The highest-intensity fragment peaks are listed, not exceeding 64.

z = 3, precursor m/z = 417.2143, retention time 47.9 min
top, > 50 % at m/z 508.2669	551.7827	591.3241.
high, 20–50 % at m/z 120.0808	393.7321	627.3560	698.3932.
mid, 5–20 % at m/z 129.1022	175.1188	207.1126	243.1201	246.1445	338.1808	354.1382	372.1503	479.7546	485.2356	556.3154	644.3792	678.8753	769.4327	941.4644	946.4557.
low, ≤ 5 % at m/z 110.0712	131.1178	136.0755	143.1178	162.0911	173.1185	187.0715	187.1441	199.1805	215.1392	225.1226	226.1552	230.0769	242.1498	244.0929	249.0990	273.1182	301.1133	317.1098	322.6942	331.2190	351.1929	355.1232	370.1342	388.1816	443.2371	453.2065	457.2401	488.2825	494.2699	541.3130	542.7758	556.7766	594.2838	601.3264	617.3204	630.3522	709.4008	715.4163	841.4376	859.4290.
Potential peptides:
- FSGGDAAALERR: confident, 99%
Mods: none | Elemental formula: C52H84N18O18 | Monoisotopic mass: 1248.6211 Da | Mass error: -0.0 ppm | Intensity explained: 62% | Bond coverage: 8 of 11 | Protein: Laminin subunit beta-2 (Lamb2, Q61292) | Location: 731-742 | Protein's organism: Mus musculus | Precursor neutral mass: 1248.621 Da
Fragment assignments:
* 551.7827 = y11++
* 508.2669 = y10++
* 393.7321 = y7++
* 120.0808 = imm(F)
* 627.3560 = y5-NH3
* 698.3932 = y6-NH3
* 556.3154 = y4-NH3
* 175.1188 = y1
* 479.7546 = y9++
* 207.1126 = a2
* 644.3792 = y5
* 769.4327 = y7-NH3
* 443.2371 = y3-NH3
* 331.2190 = y2
* 230.0769 = int. GGD
* 542.7758 = y11-H2O++
* 317.1098 = int. SGGD
* 301.1133 = int. GGDA
* 715.4163 = y6
* 187.0715 = int. DA
* 322.6942 = y5++
* 244.0929 = int. GDA

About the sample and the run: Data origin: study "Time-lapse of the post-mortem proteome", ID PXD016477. Organism of origin: Mus musculus. Dentaries cleaned, crushed, HCl-demineralised; pellet resuspended in ammonium bicarbonate/DTT/urea, trypsin digested; nano-LC C18 120 min gradient on Q Exactive, DDA top-10, label-free spectral counting. Conditions of this sample: strain: CBB6F1; material: mandible (dentary); genotype: wild type; treatment: post-mortem at 21 °C; time: 24 h post-mortem. Digestion of the proteins employed trypsin. Run on Q Exactive.